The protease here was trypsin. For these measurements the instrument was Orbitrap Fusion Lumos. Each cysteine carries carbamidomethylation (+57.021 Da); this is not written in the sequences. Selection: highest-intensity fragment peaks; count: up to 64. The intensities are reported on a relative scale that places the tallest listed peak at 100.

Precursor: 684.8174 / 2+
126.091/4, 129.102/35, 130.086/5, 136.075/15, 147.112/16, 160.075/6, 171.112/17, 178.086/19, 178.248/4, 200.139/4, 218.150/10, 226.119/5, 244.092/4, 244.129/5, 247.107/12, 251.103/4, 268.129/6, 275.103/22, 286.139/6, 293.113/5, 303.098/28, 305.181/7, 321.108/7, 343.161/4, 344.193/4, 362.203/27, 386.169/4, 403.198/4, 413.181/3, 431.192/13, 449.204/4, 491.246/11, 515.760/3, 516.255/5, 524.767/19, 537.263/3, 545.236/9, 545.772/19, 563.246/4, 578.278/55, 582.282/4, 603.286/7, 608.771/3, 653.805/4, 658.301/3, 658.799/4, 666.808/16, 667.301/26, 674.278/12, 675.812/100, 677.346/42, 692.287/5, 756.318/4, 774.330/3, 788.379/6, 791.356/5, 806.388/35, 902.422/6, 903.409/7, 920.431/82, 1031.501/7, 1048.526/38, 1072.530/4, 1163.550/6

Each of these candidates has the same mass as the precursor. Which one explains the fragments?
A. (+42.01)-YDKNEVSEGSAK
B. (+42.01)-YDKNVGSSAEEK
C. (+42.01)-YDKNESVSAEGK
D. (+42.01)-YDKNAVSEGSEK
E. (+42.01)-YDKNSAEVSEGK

Best fit: A

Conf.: 0.85
Marked peaks: y1-H2O = 129.102, y1-NH3 = 130.086, imm(Y) = 136.075, y1 = 147.112, a1 = 178.086, y2-H2O = 200.139, y2 = 218.150, internal-NE = 244.092, internal-DK = 244.129, a2 = 293.113, b2-H2O = 303.098, y3 = 305.181, b2 = 321.108, internal-NEV = 343.161, y4-H2O = 344.193, y4 = 362.203, b3-H2O = 431.192, b3 = 449.204, y5 = 491.246, y10-H2O(2+) = 515.760, y10-NH3(2+) = 516.255, y10(2+) = 524.767, b4-H2O = 545.236, b4 = 563.246, y6 = 578.278, y11(2+) = 582.282, b5-H2O = 674.278, p-H2O(2+) = 675.812, y7 = 677.346, b5 = 692.287, b6-NH3 = 774.330, y8-H2O = 788.379, b6 = 791.356, y8 = 806.388, y9-H2O = 902.422, y9-NH3 = 903.409, y9 = 920.431, y10-NH3 = 1031.501, y10 = 1048.526, y11 = 1163.550